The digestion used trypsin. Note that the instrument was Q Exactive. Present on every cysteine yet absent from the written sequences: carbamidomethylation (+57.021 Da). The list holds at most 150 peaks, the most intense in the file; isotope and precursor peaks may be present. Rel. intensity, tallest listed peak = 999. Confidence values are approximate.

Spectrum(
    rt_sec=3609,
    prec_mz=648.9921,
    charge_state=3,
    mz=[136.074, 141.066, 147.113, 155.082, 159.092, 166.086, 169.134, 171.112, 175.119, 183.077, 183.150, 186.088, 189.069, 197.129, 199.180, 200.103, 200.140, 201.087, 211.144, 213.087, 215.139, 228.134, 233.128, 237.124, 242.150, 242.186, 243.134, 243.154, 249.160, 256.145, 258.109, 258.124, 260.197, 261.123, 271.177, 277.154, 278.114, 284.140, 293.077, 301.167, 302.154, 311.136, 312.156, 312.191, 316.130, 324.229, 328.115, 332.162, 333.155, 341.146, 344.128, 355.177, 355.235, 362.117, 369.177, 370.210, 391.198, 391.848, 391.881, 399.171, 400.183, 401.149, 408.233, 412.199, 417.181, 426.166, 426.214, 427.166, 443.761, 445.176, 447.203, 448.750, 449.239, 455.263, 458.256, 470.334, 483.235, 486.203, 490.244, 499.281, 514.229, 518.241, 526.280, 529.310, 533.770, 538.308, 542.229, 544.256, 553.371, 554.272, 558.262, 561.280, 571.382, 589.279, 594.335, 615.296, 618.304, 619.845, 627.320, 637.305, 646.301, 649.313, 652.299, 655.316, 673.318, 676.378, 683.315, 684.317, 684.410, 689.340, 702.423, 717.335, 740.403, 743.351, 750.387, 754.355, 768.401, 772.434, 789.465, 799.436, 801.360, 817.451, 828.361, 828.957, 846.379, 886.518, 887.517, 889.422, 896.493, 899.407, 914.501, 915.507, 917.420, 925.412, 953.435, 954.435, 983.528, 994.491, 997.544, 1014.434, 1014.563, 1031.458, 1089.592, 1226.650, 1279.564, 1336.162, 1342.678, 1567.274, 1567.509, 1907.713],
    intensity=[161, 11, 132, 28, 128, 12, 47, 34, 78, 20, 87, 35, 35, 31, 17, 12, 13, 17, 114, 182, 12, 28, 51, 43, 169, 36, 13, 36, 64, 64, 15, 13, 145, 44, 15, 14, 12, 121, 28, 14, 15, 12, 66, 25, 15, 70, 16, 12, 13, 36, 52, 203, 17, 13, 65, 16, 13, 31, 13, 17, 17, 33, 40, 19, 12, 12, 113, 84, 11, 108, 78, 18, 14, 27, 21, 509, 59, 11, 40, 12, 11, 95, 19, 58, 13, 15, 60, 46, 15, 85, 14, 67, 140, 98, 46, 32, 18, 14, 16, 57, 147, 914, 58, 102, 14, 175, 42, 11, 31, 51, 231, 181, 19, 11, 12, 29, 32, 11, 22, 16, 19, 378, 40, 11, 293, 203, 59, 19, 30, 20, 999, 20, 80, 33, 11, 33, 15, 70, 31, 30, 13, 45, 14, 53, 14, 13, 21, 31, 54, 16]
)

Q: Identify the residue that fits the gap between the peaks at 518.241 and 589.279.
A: Observed difference: 71.038. Matching residue: alanine (A). Residue mass: 71.037.

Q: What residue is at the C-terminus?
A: It is lysine (K).

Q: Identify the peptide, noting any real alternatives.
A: YPWAAGAEANPDMTPIIK - 0.98

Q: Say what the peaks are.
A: {"147.113": "y1", "260.197": "y2", "470.334": "y4", "571.382": "y5", "702.423": "y6", "817.451": "y7", "914.501": "y8", "261.123": "b2", "447.203": "b3", "518.241": "b4", "589.279": "b5", "646.301": "b6", "717.335": "b7", "846.379": "b8", "917.420": "b9", "1031.458": "b10", "242.186": "y2-H2O", "553.371": "y5-H2O", "684.410": "y6-H2O", "799.436": "y7-H2O", "896.493": "y8-H2O", "448.750": "y8-H2O^2+", "449.239": "y8-NH3^2+", "828.361": "b8-H2O", "899.407": "b9-H2O", "1014.434": "b10-NH3", "233.128": "a2", "490.244": "a4", "561.280": "a5", "618.304": "a6", "689.340": "a7", "889.422": "a9", "183.077": "int AE-H2O", "183.150": "int PI-CO", "186.088": "int AN", "200.103": "int AAG", "201.087": "int AE", "211.144": "int PI", "213.087": "int PD", "256.145": "int PW-CO", "258.109": "int GAE", "258.124": "int WA", "284.140": "int PW", "312.191": "int TPI", "324.229": "int PII", "344.128": "int PDM", "355.177": "int PWA", "426.214": "int PWAA", "445.176": "int PDMT", "483.235": "int PWAAG", "542.229": "int PDMTP", "554.272": "int PWAAGA", "655.316": "int PDMTPI", "136.074": "imm Y", "159.092": "imm W", "915.507": "y8 M+1"}

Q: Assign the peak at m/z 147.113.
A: Ion y1 is the peak at m/z 147.113: the last residue (K), charge 1+.

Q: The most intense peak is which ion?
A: It is y8 at m/z 914.501: the last 8 residues (PDMTPIIK), charge 1+.

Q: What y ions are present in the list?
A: y1, y2, y4, y5, y6, y7 and y8.

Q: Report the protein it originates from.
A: ABC transporter, solute-binding protein (FUT82_03720, A0A0B7H298, Treponema phagedenis), residues 376 to 393.